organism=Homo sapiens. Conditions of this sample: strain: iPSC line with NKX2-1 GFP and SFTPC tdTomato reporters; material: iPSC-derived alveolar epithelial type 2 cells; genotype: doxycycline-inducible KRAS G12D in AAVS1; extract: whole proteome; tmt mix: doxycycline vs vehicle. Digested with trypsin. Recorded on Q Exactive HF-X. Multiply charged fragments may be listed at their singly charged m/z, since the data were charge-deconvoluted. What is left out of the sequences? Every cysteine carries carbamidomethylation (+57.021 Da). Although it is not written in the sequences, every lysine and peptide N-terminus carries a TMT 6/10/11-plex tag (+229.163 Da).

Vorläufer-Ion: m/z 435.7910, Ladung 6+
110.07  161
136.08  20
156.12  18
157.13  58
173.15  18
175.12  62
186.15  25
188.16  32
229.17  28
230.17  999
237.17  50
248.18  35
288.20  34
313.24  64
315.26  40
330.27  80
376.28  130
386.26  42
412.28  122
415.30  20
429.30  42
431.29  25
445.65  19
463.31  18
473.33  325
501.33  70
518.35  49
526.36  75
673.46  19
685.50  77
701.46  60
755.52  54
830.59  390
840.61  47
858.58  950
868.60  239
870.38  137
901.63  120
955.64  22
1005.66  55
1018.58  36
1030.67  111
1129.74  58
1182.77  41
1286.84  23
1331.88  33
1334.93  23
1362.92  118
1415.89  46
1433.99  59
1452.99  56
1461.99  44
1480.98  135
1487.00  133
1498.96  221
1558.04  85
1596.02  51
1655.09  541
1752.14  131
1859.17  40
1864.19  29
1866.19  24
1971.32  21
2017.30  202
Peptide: LSAKPPAKVEAKPK, almost certain, 99%
Molecular formula: C107[13C]20H218N23[15N]5O28
Calculated monoisotopic mass: 2608.7018 Da
Precursor error: +0.2 ppm
Intensity explained: 64%
Cleavages seen: 11 of 13
Protein: Non-histone chromosomal protein HMG-14 (HMGN1, P05114)
Organism: Homo sapiens
Identified fragments: 230.17 -> intact tag, 858.58 -> b4, 1655.09 -> y9, 830.59 -> y3, 473.33 -> y2, 1480.98 -> b8, 1487.00 -> y7, 1752.14 -> y10, 376.28 -> y1, 412.28 -> b2-H2O, 901.63 -> y4, 1030.67 -> y5, 1558.04 -> y8, 526.36 -> internal-AKP, 501.33 -> b3, 1129.74 -> y6, 1452.99 -> a8, 237.17 -> y2(2+), 315.26 -> a1, 955.64 -> b5